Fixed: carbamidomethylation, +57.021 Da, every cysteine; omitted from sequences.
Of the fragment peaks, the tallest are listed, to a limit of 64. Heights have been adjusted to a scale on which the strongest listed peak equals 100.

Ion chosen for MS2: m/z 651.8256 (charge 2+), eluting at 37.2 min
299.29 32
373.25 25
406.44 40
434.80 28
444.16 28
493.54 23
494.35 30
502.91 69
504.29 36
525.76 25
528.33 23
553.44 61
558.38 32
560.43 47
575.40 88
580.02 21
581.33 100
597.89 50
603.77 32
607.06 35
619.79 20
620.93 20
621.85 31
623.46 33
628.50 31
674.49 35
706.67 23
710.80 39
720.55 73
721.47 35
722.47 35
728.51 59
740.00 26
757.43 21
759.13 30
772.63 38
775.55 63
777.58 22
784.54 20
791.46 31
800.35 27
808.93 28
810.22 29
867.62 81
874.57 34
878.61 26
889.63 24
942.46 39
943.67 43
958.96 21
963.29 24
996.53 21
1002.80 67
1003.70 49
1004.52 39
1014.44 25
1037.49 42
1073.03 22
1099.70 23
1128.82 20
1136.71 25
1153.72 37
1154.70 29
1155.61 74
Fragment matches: {"373.25": "y3 +TPR", "504.29": "y4 +M", "575.40": "y5 +A", "674.49": "y6 +V", "775.55": "y7 +T", "874.57": "y8 +V", "1002.80": "y9 +Q", "623.46": "y11^2 +QD", "528.33": "b5", "728.51": "b7 +TV", "1099.70": "y10-18", "1003.70": "y9+i"}
Sequences that fit:
  GQDQVTVAMTPR, secure
Formula: C53H91N17O19S
Error: -2.4 ppm

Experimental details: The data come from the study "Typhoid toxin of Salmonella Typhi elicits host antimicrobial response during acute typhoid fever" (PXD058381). The sample was obtained from Homo sapiens. Experimental condition: material: blood plasma, immunodepleted of 14 abundant proteins. Cleaved with trypsin. MS/MS on LTQ Orbitrap Elite, fragmentation by CID. Fragment m/z values are accurate only to about 0.5.